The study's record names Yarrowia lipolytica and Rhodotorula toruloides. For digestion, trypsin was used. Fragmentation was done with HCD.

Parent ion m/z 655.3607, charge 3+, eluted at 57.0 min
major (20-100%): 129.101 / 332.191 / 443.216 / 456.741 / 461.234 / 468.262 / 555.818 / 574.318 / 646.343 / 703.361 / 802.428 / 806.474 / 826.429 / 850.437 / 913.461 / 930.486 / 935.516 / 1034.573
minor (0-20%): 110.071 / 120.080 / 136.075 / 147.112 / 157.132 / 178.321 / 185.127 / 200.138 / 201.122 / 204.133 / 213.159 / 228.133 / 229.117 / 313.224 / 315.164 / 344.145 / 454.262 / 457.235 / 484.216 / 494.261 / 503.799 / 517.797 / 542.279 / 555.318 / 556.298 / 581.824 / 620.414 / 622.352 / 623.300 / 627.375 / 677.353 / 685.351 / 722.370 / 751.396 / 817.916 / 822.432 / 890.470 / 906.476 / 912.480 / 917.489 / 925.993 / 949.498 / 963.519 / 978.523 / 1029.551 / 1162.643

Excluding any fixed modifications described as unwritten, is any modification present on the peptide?
Modifications to report: none.

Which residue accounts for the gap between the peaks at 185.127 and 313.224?
That is a gap of 128.097, so it matches lysine (K) (residue mass 128.095).

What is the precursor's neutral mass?
Subtract 1.00728 from the m/z and multiply the result by 3: 1963.060 Da.

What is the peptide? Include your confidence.
LAKPPIGEEVQVEIEQGK (confidence 99%)

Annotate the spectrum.
129.101 y1-H2O+, 147.112 y1+, 157.132 a2+, 185.127 b2+, 200.138 AK internal, 201.122 EV-CO internal, 204.133 y2+, 228.133 VQ internal, 229.117 EV internal, 313.224 b3+, 315.164 y3-NH3+, 332.191 y3+, 456.741 y8-H2O++, 457.235 y8-NH3++, 461.234 y4+, 468.262 b9++, 494.261 PPIGE internal, 517.797 b10++, 574.318 y5+, 581.824 b11++, 620.414 b6+, 622.352 b12-H2O++, 623.300 PPIGEE internal, 685.351 y6-H2O+, 703.361 y6+, 802.428 y7+, 806.474 b8+, 817.916 y15-NH3++, 826.429 y15++, 890.470 y16++, 912.480 y8-H2O+, 913.461 y8-NH3+, 917.489 y17-NH3++, 925.993 y17++, 930.486 y8+, 935.516 b9+, 1029.551 y9+, 1162.643 b11+

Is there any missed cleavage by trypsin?
Missed cleavages: none.